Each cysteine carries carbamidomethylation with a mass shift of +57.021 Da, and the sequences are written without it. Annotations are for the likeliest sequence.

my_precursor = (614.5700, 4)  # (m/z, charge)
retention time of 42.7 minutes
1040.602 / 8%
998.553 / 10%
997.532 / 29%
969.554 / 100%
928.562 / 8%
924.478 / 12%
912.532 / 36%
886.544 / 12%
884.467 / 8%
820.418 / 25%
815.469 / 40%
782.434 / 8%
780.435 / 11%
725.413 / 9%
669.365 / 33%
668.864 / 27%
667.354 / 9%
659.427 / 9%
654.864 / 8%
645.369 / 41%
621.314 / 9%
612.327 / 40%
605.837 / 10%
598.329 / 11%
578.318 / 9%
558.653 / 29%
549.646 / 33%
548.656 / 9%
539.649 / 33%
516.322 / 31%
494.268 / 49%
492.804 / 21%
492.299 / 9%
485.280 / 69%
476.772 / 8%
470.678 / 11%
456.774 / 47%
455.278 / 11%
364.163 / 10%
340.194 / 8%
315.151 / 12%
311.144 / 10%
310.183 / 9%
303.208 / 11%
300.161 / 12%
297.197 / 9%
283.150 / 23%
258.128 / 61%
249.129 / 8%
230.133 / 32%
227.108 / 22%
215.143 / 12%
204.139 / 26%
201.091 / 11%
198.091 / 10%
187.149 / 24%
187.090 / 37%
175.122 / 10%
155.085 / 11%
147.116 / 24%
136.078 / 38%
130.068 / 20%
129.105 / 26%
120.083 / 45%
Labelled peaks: 147.116: y1 +K, 204.139: y2 +G, 303.208: y3 +V, 516.322: y6 +GGV, 645.369: y7 +E, 912.532: y10 +PGL, 456.774: y10++, 969.554: y11 +G, 485.280: y11++, 578.318: y12++ +W, 476.772: y11-NH3++, 129.105: a2, 300.161: int(GLE), 315.151: int(AWG)
Proposed sequence: VGTECGNQKVRAWGPGLEGGVVGK (90%)
PTMs: only the fixed ones | Cleavages seen: 8 of 23 | Protein match: Filamin-A (FLNA, P21333) | Residues: 570-593 | Taxon: Homo sapiens | Observed mass: 2454.251 Da | Residues the ladder does not order: V1-A12, P15-L17, G19-V21

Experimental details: The sample comes from Homo sapiens. The protease here was trypsin. Fragmentation type: HCD.